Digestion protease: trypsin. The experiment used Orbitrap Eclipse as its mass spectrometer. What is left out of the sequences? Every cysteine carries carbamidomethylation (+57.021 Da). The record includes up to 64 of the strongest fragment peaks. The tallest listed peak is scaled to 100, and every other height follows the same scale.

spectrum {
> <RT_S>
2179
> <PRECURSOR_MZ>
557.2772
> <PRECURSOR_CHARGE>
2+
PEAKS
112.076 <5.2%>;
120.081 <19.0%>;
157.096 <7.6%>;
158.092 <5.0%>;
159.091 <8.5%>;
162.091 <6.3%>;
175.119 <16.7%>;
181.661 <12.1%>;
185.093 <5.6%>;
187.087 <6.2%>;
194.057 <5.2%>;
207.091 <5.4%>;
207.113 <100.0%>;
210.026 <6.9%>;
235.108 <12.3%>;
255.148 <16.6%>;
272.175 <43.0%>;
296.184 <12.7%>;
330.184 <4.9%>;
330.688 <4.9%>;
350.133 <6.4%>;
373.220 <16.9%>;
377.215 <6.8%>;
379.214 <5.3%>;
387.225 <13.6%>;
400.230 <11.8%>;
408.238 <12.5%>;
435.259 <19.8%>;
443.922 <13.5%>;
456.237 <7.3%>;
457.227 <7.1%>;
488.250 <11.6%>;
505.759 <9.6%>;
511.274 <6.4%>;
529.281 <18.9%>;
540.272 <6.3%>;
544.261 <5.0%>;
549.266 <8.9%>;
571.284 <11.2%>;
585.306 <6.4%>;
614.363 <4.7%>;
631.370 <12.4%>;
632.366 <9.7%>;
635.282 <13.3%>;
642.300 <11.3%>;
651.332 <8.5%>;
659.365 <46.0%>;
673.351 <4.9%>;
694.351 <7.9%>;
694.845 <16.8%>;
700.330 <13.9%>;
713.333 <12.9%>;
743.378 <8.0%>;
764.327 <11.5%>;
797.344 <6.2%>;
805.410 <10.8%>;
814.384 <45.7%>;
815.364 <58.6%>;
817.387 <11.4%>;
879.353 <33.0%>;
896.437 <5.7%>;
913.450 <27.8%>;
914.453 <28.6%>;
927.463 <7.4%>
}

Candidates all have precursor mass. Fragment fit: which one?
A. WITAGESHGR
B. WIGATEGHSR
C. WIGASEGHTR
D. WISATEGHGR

Candidate A, WITAGESHGR. The number of matched b and y ions is 7 for A, 5 for B, 3 for C and 3 for D.

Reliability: 99%
Identified fragments:
158.092,y(1)-NH3
159.091,immonium W
175.119,y(1)
272.175,a(2)
373.220,a(3)
456.237,y(4)
511.274,b(5)-H2O
529.281,b(5)
642.300,y(6)
713.333,y(7)
797.344,y(8)-NH3
814.384,y(8)
927.463,y(9)
Looks chimeric with: SFDEM[Oxidation]DTPR, 2+, precursor 557.23. Ions: b(2) 235.108, y(4) 488.250, y(5) 635.282, y(6) 764.327, y(7) 879.353